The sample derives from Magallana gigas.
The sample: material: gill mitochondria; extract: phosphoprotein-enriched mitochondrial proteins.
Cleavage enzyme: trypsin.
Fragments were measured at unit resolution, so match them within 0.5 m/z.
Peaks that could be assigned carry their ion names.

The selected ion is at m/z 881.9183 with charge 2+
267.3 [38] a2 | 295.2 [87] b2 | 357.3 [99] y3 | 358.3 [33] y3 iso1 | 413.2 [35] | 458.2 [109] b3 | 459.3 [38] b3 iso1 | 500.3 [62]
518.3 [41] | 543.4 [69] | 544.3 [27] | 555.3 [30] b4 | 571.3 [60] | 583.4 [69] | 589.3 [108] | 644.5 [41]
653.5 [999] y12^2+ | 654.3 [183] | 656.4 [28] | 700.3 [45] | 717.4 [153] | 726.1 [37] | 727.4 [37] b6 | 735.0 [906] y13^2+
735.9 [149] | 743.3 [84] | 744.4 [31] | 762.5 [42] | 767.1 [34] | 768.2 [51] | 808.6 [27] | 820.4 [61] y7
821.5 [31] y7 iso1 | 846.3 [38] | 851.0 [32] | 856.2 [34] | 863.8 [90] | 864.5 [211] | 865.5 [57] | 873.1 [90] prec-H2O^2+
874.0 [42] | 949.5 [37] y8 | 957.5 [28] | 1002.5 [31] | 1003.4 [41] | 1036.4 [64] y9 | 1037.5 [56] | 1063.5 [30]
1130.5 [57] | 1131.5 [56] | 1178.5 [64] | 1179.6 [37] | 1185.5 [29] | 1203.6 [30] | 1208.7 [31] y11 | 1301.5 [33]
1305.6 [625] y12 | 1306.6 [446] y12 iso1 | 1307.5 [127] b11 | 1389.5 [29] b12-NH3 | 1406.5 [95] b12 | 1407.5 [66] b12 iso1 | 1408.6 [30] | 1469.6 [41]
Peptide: FFYPGDSESYNVPLK (high)
Modifications: none
Formula: C84H115N17O25
Precursor mass error: -1.7 ppm
Share of listed intensity explained: 63%
Bonds covered: 8 of 14
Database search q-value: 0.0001
Precursor neutral mass: 1761.822 Da